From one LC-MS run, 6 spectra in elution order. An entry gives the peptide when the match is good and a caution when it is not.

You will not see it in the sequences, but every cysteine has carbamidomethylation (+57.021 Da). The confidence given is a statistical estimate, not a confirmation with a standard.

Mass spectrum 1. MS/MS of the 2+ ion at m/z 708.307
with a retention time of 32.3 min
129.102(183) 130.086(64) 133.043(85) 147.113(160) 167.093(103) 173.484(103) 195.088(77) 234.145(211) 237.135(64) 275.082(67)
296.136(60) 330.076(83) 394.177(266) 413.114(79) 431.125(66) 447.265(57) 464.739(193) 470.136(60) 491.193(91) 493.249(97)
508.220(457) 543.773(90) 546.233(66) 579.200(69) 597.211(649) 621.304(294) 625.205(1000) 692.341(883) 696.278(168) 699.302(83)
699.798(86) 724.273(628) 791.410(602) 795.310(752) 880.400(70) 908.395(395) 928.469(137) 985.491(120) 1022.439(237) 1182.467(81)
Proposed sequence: unidentified

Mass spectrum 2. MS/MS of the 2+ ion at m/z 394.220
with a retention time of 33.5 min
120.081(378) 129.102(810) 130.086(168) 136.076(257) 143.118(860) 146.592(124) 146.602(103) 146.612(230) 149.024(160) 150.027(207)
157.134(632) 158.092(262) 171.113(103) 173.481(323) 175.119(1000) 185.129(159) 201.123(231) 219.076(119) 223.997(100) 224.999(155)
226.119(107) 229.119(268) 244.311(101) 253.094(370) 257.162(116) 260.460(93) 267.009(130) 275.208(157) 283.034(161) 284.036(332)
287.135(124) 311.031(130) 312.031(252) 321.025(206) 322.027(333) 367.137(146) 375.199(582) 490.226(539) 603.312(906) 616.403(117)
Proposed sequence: ALLDAER (medium, 70%)
Interpreted peaks: {"a2": 157.13, "y1-NH3": 158.09, "y1": 175.12, "b2": 185.13, "y2-NH3": 287.14, "y3": 375.20, "y4": 490.23, "y5": 603.31}

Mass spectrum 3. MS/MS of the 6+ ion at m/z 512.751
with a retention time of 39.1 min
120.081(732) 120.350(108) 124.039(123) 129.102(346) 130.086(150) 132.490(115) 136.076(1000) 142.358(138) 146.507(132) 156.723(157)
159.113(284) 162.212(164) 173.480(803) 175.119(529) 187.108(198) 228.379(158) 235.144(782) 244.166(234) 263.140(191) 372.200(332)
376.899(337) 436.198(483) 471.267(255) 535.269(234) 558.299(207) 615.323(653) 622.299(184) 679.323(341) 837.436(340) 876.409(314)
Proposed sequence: unknown

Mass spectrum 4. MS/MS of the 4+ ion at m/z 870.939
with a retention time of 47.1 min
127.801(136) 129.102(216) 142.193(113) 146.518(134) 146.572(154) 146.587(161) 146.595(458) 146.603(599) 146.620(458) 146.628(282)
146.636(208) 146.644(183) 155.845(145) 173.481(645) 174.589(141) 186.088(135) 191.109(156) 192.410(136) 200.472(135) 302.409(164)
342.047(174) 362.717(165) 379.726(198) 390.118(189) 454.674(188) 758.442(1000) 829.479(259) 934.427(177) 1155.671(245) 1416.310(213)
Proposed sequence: DLSNVSNIHSSFATSPTGASNSKYVSADRNLIK (low, 40%)
Interpreted peaks: {"y1-H2O": 129.10, "y6 2+": 379.73, "y6": 758.44, "y7": 829.48}

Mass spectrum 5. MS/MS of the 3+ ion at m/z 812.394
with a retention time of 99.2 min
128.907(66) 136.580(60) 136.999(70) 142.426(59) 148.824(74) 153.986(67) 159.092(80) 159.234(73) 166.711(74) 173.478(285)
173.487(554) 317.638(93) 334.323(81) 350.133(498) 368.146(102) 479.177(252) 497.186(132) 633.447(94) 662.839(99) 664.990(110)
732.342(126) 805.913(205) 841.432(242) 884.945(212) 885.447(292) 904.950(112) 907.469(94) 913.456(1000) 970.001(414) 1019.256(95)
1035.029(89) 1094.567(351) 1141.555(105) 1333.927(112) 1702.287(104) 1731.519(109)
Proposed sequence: unknown

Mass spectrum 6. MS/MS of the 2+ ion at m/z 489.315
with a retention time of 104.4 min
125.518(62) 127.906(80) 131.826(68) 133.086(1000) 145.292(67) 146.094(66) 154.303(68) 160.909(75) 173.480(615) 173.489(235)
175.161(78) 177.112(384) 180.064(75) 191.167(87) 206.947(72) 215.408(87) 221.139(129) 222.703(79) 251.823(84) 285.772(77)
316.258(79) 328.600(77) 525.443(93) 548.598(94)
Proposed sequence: unidentified

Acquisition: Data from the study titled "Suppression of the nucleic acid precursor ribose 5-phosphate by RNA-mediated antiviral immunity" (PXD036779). This one is from Homo sapiens. The sample: strain: HEK293 (PKR suppressed); material: cells; time: 48 h after transfection; extract: GFP-Trap pull-down, tryptic digest. Proteins were proteolysed with trypsin. Measured on Orbitrap Fusion.